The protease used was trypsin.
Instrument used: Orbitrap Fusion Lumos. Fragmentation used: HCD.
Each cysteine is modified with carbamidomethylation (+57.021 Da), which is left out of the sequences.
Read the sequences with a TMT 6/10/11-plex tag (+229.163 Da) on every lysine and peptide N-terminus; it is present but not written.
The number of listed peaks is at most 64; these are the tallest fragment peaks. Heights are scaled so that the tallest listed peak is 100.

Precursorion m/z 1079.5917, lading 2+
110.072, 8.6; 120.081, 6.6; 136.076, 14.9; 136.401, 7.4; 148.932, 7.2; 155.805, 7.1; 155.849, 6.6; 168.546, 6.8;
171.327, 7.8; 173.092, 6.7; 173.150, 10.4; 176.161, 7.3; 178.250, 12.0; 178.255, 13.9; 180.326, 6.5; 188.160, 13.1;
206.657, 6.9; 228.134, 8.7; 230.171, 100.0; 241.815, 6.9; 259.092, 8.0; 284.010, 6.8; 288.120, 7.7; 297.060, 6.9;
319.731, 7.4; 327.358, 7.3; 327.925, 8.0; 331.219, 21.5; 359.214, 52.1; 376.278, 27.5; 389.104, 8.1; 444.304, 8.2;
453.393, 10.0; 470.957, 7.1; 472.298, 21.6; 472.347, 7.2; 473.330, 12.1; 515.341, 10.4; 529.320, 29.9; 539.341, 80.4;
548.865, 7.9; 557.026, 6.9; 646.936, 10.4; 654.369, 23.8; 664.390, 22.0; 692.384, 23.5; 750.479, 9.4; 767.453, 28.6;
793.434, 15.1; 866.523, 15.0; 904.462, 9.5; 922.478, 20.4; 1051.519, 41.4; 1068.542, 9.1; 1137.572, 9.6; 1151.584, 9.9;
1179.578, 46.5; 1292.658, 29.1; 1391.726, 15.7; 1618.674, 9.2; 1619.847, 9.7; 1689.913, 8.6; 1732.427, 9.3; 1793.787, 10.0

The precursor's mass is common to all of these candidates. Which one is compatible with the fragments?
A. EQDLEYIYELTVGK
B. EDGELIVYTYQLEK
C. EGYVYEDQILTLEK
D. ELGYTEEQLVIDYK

The answer is ELGYTEEQLVIDYK, option D.

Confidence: 99%
Annotation: 136.076 is imm Y; 230.171 is cleaved tag; 259.092 is int(EE); 331.219 is a1; 359.214 is b1; 376.278 is y1; 444.304 is a2; 472.298 is b2; 529.320 is b3; 539.341 is y2; 654.369 is y3; 664.390 is a4; 692.384 is b4; 767.453 is y4; 793.434 is b5; 866.523 is y5; 904.462 is b6-H2O; 922.478 is b6; 1051.519 is b7; 1151.584 is a8; 1179.578 is b8; 1292.658 is b9; 1391.726 is b10; 1619.847 is b12